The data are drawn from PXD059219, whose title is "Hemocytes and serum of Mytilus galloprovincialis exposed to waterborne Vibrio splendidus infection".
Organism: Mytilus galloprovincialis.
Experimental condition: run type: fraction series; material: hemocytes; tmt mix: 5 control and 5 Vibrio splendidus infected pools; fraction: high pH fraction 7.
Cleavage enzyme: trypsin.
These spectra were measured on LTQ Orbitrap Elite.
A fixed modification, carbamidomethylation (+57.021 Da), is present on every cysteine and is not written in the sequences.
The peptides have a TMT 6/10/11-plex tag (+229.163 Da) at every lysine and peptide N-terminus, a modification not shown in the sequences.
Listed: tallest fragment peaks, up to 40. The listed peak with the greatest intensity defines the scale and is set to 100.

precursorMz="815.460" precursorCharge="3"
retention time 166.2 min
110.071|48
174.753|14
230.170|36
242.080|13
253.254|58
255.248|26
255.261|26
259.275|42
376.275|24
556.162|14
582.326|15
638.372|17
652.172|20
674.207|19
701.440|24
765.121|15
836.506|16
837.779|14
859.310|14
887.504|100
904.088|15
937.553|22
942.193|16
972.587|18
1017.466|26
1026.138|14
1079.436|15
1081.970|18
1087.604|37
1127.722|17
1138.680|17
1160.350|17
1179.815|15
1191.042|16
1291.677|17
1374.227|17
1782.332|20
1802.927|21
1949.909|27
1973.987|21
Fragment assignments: 376.275 y1; 638.372 y3; 836.506 y5; 937.553 y6; 701.440 b5; 887.504 b7; 1087.604 b9; 110.071 Imm-H; 230.170 intact tag
Peptide call: LGTSIADISPWHTVVFDK, 90%
Modifications: only the fixed ones
Calculated monoisotopic mass: 2443.3517 Da
Bonds covered: 7 of 17
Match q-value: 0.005
Taxon: Mytilus galloprovincialis
Neutral mass: 2443.358 Da
Order taken from the database: L1-I5, A6-D7, I8-S9, P10-H12, F16-D17